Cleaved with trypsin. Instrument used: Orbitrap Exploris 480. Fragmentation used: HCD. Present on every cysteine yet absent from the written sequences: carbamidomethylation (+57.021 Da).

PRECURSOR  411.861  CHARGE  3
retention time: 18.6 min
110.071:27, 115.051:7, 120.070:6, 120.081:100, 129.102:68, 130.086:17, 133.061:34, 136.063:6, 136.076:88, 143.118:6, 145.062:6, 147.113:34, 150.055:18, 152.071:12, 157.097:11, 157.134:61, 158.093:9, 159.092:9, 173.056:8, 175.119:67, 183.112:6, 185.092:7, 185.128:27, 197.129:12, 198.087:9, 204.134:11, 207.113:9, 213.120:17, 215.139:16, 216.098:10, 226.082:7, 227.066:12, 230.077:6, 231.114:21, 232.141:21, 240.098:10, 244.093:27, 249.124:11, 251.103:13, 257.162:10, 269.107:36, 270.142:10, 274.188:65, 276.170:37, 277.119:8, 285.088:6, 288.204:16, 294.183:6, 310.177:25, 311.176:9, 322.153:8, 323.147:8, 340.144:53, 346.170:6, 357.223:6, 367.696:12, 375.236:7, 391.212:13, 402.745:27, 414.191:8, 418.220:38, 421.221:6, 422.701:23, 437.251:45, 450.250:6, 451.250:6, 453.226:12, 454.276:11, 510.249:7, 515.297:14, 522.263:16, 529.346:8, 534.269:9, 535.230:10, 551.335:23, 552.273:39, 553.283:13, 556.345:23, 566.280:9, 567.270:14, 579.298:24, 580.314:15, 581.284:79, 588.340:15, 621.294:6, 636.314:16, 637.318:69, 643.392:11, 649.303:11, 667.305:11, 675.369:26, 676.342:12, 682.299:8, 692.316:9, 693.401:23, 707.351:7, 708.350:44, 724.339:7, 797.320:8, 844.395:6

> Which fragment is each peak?
* 175.119 = y1+
* 274.188 = y2+
* 437.251 = y3+
* 552.273 = y4+
* 667.305 = y5+
* 269.107 = b2+
* 340.144 = b3+
* 453.226 = b4+
* 510.249 = b5+
* 567.270 = b6+
* 682.299 = b7+
* 797.320 = b8+
* 158.093 = y1-NH3+
* 257.162 = y2-NH3+
* 534.269 = y4-H2O+
* 230.077 = internal GGD
* 110.071 = imm. H
* 136.076 = imm. Y

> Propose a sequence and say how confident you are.
MHAIGGDDYVR (very strong)

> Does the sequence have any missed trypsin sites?
No missed cleavages.

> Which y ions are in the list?
y1, y2, y3, y4 and y5.